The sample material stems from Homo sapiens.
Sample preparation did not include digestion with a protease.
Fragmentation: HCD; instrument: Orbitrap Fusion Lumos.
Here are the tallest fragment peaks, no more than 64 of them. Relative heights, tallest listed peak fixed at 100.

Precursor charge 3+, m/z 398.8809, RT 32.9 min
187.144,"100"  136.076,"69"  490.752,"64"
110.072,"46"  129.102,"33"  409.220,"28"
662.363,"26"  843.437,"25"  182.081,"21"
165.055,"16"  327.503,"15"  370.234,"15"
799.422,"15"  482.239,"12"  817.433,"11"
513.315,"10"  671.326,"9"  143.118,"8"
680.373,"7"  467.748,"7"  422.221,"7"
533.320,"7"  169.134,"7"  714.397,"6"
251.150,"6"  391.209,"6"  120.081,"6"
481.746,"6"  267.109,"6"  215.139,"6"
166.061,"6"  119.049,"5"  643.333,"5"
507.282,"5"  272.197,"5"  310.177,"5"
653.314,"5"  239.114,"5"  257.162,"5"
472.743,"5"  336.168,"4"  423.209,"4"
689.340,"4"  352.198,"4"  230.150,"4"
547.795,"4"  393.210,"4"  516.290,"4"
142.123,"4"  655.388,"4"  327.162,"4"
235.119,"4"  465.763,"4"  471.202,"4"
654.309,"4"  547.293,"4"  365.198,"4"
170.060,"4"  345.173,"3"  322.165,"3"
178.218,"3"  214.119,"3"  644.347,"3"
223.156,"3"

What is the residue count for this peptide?
The peptide has 9 residues.

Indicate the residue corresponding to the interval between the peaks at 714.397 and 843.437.
Gap of 129.040 observed, consistent with residue mass 129.043 for glutamate (E).

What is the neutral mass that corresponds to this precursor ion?
Applying (m/z − 1.00728) × 3 yields 1193.621 Da.

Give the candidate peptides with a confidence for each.
TLHERFTKY
Assignment confidence: 0.99

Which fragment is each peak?
110.072 → imm H
120.081 → imm F
136.076 → imm Y
182.081 → y1
187.144 → a2
215.139 → b2
223.156 → internal-LH-28
230.150 → internal-TK
239.114 → internal-HE-28
251.150 → internal-LH
267.109 → internal-HE
310.177 → y2
327.503 → y7^3
352.198 → b3
365.198 → y8^3
393.210 → precursor-17^3
422.221 → y6^2
423.209 → internal-HER
481.746 → y7-18^2
482.239 → y7-17^2
490.752 → y7^2
507.282 → b8^2
533.320 → internal-RFTK
547.293 → y8^2
547.795 → y8^2 iso1
714.397 → y5
843.437 → y6